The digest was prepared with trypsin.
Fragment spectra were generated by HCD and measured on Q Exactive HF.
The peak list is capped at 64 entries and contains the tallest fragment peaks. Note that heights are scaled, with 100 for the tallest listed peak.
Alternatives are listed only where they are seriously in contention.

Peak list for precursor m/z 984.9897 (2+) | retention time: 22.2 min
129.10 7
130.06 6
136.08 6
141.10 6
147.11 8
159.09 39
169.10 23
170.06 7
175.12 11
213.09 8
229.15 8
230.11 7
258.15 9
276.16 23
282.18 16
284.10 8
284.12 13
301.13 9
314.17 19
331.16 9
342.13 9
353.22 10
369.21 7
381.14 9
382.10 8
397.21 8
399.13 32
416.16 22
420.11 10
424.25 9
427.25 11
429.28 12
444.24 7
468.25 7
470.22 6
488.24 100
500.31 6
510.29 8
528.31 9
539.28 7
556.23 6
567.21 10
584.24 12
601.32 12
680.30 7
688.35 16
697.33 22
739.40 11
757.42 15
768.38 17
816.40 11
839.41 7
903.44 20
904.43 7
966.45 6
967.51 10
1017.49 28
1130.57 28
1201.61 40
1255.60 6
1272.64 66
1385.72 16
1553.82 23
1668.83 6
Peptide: WNDPAIAALNSGASLPDEK (0.99)
Modified residues: none | Monoisotopic mass: 1967.9589 Da | Matched intensity: 72% | Backbone bonds with an ion: 14 of 18 | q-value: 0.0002 | Observed mass: 1967.965 Da
Assigned peaks: y1-H2O 129.10, internal PA-CO 141.10, y1 147.11, W immonium 159.09, internal PA 169.10, internal DP 213.09, y2-H2O 258.15, y2 276.16, internal PAI 282.18, internal DPA 284.12, b2 301.13, internal PDE 342.13, internal PAIA 353.22, internal ASLP 369.21, internal DPAI 397.21, b3-NH3 399.13, b3 416.16, internal PAIAA 424.25, y4-H2O 470.22, y4 488.24, b5 584.24, y5 601.32, b6-NH3 680.30, y6 688.35, b6 697.33, y8 816.40, b8 839.41, y9 903.44, y10 1017.49, y11 1130.57, y12 1201.61, y13 1272.64, y14 1385.72, y16 1553.82, y17 1668.83